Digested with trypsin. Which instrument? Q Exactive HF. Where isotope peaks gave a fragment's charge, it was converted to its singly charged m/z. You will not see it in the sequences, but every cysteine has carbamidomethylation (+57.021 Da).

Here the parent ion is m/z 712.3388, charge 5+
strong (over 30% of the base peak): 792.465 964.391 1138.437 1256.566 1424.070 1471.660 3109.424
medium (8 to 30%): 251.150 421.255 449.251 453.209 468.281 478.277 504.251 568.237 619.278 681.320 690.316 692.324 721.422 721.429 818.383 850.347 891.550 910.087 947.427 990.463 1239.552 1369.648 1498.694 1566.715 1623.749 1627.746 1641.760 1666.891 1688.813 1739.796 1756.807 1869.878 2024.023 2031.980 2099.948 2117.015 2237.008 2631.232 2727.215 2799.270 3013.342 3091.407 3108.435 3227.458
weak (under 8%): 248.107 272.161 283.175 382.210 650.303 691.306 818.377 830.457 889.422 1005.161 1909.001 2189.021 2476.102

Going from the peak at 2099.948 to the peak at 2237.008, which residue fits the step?
Gap of 137.060 observed, consistent with residue mass 137.059 for histidine (H).

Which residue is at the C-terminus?
Arginine [R].

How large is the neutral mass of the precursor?
Evaluating 5 × (m/z − 1.00728) gives 3556.658 Da.

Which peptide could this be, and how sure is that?
TPLHPGGVAPHQEHTELEEELHETAHIDYDR (prob. 99%)

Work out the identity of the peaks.
- 251.150: internal-LH
- 382.210: internal-PGGVA
- 421.255: a4
- 449.251: b4
- 453.209: y3
- 568.237: y4
- 681.320: y5
- 818.377: y6
- 830.457: b9
- 889.422: y7
- 910.087: y22+++
- 990.463: y8
- 1239.552: y10-NH3
- 1256.566: y10
- 1369.648: y11
- 1498.694: y12
- 1623.749: y28++
- 1627.746: y13
- 1688.813: b16
- 1869.878: y15
- 2099.948: y17
- 2189.021: b20
- 2237.008: y18
- 2476.102: y20-H2O
- 2799.270: y23
- 3091.407: y27-H2O
- 3109.424: y27

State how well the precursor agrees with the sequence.
Since the calculated m/z is 712.3394, the error works out to -0.9 ppm.